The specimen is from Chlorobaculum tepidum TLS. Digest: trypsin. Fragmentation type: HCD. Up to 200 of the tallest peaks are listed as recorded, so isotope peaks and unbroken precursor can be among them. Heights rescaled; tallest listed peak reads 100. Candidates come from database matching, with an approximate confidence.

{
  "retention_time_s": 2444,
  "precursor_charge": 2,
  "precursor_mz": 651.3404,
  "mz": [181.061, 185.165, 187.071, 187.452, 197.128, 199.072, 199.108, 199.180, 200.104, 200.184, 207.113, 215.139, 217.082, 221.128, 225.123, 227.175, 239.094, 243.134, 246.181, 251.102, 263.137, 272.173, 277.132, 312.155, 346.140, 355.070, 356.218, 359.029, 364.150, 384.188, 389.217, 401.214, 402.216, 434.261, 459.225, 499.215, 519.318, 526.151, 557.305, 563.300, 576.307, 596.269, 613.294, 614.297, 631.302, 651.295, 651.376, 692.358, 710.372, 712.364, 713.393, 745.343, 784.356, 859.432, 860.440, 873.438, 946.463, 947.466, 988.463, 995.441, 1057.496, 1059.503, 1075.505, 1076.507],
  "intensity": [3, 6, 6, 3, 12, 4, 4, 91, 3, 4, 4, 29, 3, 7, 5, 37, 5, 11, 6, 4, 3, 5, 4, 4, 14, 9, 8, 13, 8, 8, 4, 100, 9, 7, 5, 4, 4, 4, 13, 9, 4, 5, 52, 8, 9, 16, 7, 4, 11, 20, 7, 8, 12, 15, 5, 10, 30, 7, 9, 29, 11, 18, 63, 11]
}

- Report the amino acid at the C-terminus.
  R, arginine.

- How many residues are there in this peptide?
  Residue count: 11.

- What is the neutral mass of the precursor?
  In daltons, 1300.666, from (m/z − 1.00728) × 2.

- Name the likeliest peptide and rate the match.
  LIESFVPDPER
How sure: 0.99

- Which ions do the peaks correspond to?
  int(VP) at 197.128 | int(ES-H2O) at 199.072 | a2 at 199.180 | a2 isotope at 200.184 | int(ES) at 217.082 | b2 at 227.175 | int(VPD) at 312.155 | int(ESF-H2O) at 346.140 | b3 at 356.218 | int(ESF) at 364.150 | y3-NH3 at 384.188 | y3 at 401.214 | y3 isotope at 402.216 | int(FVPD) at 459.225 | y4-NH3 at 499.215 | y5-NH3 at 596.269 | y5 at 613.294 | y5 isotope at 614.297 | y6 at 712.364 | y7 at 859.432 | y7 isotope at 860.440 | y8 at 946.463 | y8 isotope at 947.466 | y9-H2O at 1057.496 | y9 at 1075.505 | y9 isotope at 1076.507
Further peaks fit a co-eluting peptide: ELADYFESTVK (2+), giving b2 at 243.134 | y2 at 246.181 | y4 at 434.261 | y5 at 563.300 | y6 at 710.372 | y7 at 873.438 | y8 at 988.463 | y9 at 1059.503